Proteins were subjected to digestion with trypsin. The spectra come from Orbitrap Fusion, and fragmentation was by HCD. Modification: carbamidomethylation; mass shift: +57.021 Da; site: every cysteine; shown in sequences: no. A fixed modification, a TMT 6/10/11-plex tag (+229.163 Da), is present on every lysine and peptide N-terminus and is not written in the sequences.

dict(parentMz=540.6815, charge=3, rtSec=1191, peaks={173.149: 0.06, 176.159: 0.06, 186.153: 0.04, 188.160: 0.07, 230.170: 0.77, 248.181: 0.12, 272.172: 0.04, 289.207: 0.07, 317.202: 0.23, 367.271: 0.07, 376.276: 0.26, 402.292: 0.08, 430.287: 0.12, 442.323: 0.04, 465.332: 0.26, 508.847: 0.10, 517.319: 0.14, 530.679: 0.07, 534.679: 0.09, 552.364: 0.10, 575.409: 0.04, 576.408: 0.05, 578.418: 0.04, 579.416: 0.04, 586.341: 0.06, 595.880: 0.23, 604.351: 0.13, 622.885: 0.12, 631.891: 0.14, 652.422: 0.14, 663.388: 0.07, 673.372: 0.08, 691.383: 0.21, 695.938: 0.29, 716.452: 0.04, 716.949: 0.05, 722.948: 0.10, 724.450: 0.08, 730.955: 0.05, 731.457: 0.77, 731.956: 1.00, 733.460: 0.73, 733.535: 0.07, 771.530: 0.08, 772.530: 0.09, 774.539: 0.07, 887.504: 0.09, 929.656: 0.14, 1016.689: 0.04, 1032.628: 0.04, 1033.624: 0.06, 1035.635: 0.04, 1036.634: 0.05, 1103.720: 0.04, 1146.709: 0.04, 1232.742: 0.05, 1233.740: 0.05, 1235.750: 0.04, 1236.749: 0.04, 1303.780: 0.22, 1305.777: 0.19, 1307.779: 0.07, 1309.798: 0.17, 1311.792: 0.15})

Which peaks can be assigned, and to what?
230.170 (intact tag); 376.276 (y1); 465.332 (y4++); 595.880 (y7++); 317.202 (b1); 691.383 (b5); 517.319 (b3); 652.422 (y8++); 929.656 (y4); 604.351 (b4); 430.287 (b2); 622.885 (b8++); 552.364 (y6++); 508.847 (y5++); 887.504 (b7); 534.679 (precursor-H2O+++); 402.292 (a2); 673.372 (b5-H2O); 289.207 (a1); 663.388 (a5); 733.535 (y2); 367.271 (y2++); 586.341 (b4-H2O); 1016.689 (y5); 1103.720 (y6)

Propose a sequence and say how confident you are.
SLSSSPVKK (99%)

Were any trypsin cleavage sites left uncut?
The chain stayed uncut after K8, which makes 1.